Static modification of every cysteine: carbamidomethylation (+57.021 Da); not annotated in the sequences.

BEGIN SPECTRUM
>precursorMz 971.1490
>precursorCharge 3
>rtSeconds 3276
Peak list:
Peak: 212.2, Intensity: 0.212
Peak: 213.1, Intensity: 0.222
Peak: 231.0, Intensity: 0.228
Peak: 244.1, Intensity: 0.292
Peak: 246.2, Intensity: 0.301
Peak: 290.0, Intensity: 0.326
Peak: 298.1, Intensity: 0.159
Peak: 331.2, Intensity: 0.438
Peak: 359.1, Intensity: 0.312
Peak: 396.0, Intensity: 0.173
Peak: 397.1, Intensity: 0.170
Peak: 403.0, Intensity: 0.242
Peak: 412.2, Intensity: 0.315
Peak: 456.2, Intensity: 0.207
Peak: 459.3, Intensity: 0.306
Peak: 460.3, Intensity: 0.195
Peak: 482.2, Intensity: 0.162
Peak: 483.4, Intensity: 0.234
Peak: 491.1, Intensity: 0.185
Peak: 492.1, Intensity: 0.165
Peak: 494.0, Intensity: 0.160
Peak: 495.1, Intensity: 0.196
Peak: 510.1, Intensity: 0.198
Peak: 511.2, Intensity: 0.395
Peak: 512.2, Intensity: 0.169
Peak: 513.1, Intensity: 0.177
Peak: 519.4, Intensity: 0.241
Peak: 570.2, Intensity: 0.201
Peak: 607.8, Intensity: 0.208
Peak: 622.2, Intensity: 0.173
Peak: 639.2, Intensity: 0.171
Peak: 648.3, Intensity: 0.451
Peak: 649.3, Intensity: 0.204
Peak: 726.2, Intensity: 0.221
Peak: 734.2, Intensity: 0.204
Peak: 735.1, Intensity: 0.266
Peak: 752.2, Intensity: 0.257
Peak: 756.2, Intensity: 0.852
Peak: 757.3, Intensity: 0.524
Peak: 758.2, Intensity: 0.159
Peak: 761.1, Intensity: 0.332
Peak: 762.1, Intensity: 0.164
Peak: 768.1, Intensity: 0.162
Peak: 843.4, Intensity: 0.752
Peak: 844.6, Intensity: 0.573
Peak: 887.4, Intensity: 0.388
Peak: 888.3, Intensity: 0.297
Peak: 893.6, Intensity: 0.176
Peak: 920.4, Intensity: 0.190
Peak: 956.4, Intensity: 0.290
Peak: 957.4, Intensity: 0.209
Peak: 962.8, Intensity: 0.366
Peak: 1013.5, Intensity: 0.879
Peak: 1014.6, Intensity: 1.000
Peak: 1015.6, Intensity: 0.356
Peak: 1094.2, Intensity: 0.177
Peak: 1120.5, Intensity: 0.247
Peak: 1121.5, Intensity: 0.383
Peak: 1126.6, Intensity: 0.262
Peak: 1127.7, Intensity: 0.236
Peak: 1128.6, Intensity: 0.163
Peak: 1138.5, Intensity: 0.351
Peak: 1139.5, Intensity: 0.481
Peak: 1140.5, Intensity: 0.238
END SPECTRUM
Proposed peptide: EKHDELWSLPGGFCEIGLSPAENVVK
Certainty: fairly confident
Modified residues: only the fixed ones
Monoisotopic mass: 2910.4222 Da
Matched intensity: 39%
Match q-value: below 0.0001
Protein's organism: Bacillus subtilis
Neutral mass: 2910.425 Da
Assignments: 246.2 is y2, 459.3 is y4, 510.1 is b4, 513.1 is b8++, 570.2 is y5-H2O or b9++, 622.2 is b5-NH3, 639.2 is b5, 734.2 is b6-H2O, 752.2 is b6, 756.2 is y7, 757.3 is y7 isotope, 843.4 is y8, 887.4 is y17++, 893.6 is b15++, 920.4 is b7-H2O, 956.4 is y9, 957.4 is y9 isotope, 1013.5 is y10, 1120.5 is b9-H2O, 1126.6 is y11, 1127.7 is y11 isotope, 1138.5 is b9

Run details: Taxon: Bacillus subtilis subsp. subtilis NCIB 3610 = ATCC 6051 = DSM 10. Conditions of this sample: strain: NCIB 3610; material: pellicle biofilm cells; time: 28 h. The proteins underwent trypsin digestion. Peptide fragmentation: HCD. Fragments were measured at unit resolution, so match them within 0.5 m/z.